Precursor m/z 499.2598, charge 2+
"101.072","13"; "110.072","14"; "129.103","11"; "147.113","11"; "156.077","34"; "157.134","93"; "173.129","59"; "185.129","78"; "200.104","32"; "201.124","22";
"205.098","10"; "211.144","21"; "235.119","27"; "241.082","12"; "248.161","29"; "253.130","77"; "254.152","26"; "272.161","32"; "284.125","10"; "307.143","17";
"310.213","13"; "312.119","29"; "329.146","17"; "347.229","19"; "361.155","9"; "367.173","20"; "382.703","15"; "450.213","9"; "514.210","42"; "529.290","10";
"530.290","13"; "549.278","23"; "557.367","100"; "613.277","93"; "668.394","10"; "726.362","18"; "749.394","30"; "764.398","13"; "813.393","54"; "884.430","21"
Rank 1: LASIVM[+15.9949]NPH, 99%
Modifications: oxidation on M6 | Chemical formula: C43H72N12O13S | Bond coverage: 8 of 8 | From protein: ATP synthase peripheral stalk subunit OSCP, mitochondrial (ATP5O, A0A8V0Y9X9) | Position in protein: 100-108 | Precursor neutral mass: 996.505 Da | Termini: one end was not made by the enzyme
Annotated peaks: y_1 (156.08), y_2 (253.13), y_3 (367.17), y_4 (514.21), y_5 (613.28), y_5^2+ (307.14), y_6 (726.36), y_7 (813.39), y_8 (884.43), b_2 (185.13), b_3 (272.16), y_2-H2O (235.12), y_4-CH4SO (450.21), y_5-CH4SO (549.28), y_7-CH4SO (749.39), b_3-H2O (254.15), a_2 (157.13), int. SI-CO (173.13), int. SI (201.12), int. VM[+15.9949]N (361.16), Imm-H (110.07)

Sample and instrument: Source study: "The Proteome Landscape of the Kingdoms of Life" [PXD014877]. Sample details: organism: Gallus gallus; fraction: high-pH fraction 7. Cleavage enzyme: trypsin. Fragmentation: HCD; instrument: Q Exactive.